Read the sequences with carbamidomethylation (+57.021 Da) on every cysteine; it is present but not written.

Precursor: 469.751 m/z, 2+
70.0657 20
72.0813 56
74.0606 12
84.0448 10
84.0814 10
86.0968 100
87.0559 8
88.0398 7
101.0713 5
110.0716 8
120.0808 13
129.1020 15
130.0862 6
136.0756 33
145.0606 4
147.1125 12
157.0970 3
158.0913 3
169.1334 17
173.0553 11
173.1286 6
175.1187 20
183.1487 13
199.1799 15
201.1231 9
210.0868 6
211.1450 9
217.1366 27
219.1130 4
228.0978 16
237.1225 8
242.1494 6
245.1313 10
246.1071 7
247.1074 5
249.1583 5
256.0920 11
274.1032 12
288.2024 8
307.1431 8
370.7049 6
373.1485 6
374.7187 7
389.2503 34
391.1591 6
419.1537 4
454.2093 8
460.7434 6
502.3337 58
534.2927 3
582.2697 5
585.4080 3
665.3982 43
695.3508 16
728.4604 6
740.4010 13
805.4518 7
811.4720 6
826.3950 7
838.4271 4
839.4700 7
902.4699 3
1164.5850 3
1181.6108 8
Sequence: DGTYLTLR
Match confidence: secure
Formula: C41H67N11O14
Explained intensity: 47%
Backbone bonds with an ion: 6 of 7
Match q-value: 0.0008
From protein: AMP deaminase (AMPD, O80452)
Location: 423-430
Observed mass: 937.487 Da
Order not fixed by the main ion series: D1-G2
Annotated peaks:
86.0968	Imm-L/I
502.3337	y_4
665.3982	y_5
389.2503	y_3
136.0756	Imm-Y
175.1187	y_1
74.0606	Imm-T
274.1032	b_3
173.0553	b_2
256.0920	b_3-H2O
288.2024	y_2
88.0398	a_1
805.4518	y_7-H2O
246.1071	a_3
374.7187	y_6-H2O++
460.7434	p-H2O++
145.0606	a_2
419.1537	b_4-H2O
158.0913	y_1-NH3

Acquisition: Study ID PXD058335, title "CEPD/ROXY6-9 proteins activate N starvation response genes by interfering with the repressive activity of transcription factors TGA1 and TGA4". Sample species: Arabidopsis thaliana. Recorded for this sample: strain: Col-0; material: root; treatment: biotin 150 µM, 1 h; extract: streptavidin pull-down of biotinylated proteins. Proteins were cut into peptides with trypsin. Spectra were acquired on Q Exactive HF. Multiply charged fragments may be listed at their singly charged m/z, since the data were charge-deconvoluted.